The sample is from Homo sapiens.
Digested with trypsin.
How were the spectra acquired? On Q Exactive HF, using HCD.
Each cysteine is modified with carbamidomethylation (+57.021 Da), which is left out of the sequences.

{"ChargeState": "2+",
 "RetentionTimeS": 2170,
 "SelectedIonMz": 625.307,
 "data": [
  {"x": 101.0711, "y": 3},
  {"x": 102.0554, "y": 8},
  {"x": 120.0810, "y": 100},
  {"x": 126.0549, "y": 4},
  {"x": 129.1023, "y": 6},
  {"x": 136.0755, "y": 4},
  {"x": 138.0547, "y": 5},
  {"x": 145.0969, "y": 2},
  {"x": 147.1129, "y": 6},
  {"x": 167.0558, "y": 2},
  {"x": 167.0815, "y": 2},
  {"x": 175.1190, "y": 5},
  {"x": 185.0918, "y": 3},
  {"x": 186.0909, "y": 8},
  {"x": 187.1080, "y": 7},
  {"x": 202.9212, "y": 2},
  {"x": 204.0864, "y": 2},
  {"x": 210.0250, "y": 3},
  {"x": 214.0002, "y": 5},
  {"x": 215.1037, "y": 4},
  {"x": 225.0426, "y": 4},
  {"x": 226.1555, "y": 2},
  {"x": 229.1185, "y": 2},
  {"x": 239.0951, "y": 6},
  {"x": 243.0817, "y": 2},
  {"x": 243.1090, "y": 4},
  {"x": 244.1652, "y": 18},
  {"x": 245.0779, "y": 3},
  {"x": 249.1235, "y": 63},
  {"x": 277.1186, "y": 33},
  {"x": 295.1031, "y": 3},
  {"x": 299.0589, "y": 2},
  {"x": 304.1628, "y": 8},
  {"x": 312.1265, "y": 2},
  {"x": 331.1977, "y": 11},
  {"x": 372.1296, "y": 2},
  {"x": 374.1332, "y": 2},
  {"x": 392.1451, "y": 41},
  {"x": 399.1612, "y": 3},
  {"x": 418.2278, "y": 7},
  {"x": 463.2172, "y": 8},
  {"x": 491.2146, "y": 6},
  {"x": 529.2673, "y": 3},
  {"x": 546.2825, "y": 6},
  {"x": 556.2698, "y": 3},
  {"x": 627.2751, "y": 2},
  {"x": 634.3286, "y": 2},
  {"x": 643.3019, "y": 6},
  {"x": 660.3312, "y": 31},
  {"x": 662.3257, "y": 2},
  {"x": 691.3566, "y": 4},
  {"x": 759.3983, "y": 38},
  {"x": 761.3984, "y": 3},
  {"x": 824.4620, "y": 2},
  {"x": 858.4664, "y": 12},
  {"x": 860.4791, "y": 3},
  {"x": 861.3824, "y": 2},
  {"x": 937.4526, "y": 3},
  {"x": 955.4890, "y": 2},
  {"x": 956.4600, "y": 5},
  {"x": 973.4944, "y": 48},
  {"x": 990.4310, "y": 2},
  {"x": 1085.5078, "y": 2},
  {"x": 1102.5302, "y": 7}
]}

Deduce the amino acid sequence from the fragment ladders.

The precursor ion at m/z 625.307 carries charge 2+, so its neutral mass is 1248.599 Da.

y series, C-terminal residue first, counted from water plus a proton (19.018):
y1 147.1129: +128.0951 = K
y2 244.1652: +97.0523 = P
y3 331.1977: +87.0325 = S
y4 418.2278: +87.0301 = S
y5 546.2825: +128.0547 = Q
y6 660.3312: +114.0487 = N
y7 759.3983: +99.0671 = V
y8 858.4664: +99.0681 = V
y9 973.4944: +115.0280 = D
y10 1102.5302: +129.0358 = E
Whole peptide (MH+) minus the last y ion: 147.08 = F

b-ion ladder, read starting at the N-terminus, from a single proton (1.007):
b2 277.1186: +276.1113 = possibly E + F
b3 392.1451: +115.0265 = D
b4 491.2146: +99.0695 = V

The peptide FEDVVNQSSPK is the match, with a theoretical mass of 1248.599 Da.

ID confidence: very high
Peak annotations: 120.0810 immonium F, 249.1235 a2, 973.4944 y9, 392.1451 b3, 759.3983 y7, 277.1186 b2, 660.3312 y6, 244.1652 y2, 858.4664 y8, 331.1977 y3, 463.2172 a4, 102.0554 immonium E, 187.1080 internal DV-CO, 1102.5302 y10, 418.2278 y4, 546.2825 y5, 147.1129 y1, 491.2146 b4, 643.3019 y6-NH3, 129.1023 y1-H2O, 956.4600 y9-NH3, 243.1090 internal NQ, 215.1037 internal DV, 101.0711 immonium Q, 245.0779 internal ED, 185.0918 internal SP, 955.4890 y9-H2O, 167.0815 internal SP-H2O, 374.1332 b3-H2O, 226.1555 y2-H2O